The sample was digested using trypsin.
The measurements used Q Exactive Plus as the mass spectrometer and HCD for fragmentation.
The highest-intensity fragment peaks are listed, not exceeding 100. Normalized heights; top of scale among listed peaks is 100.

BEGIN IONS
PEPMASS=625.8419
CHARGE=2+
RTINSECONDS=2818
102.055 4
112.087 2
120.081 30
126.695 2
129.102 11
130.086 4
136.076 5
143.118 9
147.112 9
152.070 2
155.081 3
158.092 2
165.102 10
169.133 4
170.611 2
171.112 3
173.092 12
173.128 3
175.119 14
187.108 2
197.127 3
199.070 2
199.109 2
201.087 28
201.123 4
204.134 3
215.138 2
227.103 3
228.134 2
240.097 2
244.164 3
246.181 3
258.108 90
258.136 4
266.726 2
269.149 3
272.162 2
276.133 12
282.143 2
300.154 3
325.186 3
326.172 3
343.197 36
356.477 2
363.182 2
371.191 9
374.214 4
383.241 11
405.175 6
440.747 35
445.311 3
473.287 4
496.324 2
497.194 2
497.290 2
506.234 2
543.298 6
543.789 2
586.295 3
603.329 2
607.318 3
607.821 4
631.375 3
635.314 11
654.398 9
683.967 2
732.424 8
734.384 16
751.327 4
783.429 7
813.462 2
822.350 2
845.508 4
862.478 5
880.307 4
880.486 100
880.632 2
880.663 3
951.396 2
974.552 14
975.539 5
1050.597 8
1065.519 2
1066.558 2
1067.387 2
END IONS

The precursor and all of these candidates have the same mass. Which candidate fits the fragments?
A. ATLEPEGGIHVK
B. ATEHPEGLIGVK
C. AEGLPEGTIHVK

The peptide is AEGLPEGTIHVK (C).

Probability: 99%
Assignments: 102.055 = immonium E, 129.102 = y1-H2O, 130.086 = y1-NH3, 143.118 = int. GL-CO, 147.112 = y1, 171.112 = int. GL, 173.092 = a2, 197.127 = int. TI-H2O, 199.109 = int. PE-CO, 201.087 = b2, 215.138 = int. TI, 227.103 = int. PE, 240.097 = b3-H2O, 246.181 = y2, 258.108 = b3, 272.162 = int. GTI, 282.143 = int. EGL-H2O, 300.154 = int. EGL, 343.197 = a4, 371.191 = b4, 383.241 = y3, 440.747 = y8^2, 496.324 = y4, 497.290 = y9^2, 635.314 = int. PEGTIH, 654.398 = y6, 783.429 = y7, 862.478 = y8-H2O, 880.486 = y8, 1050.597 = y10